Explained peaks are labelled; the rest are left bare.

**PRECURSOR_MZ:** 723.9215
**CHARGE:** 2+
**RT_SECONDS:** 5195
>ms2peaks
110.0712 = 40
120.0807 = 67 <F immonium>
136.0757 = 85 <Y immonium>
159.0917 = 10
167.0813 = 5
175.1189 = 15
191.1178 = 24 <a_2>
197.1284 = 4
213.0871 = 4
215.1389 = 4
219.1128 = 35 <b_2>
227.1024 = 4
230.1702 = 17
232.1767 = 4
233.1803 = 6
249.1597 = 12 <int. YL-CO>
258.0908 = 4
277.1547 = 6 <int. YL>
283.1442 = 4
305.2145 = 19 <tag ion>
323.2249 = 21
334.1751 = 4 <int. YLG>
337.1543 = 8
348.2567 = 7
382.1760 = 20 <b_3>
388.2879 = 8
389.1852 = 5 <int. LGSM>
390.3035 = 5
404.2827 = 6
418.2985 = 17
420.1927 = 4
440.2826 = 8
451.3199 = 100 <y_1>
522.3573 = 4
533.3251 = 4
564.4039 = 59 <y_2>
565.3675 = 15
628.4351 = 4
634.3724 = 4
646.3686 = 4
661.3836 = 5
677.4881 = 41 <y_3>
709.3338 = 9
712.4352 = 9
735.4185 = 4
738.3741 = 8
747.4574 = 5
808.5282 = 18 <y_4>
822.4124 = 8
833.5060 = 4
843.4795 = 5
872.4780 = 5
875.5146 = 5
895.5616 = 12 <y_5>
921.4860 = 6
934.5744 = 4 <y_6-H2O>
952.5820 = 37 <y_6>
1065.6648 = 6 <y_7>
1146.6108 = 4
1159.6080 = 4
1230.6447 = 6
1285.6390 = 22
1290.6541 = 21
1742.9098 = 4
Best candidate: AFYLGSMLIK(tmtpro) [99%]
PTMs: a TMTpro tag on K10; Elemental formula: C63[13C]7H112N12[15N]2O16S; Monoisotopic mass: 1445.8277 Da; Precursor error: +0.5 ppm; Backbone bonds with an ion: 8 of 9; Measured neutral mass: 1445.828 Da

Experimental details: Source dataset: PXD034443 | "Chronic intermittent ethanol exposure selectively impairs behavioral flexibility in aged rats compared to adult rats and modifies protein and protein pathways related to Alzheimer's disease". The material is from Rattus norvegicus. enzyme=trypsin. Which instrument? Q Exactive HF.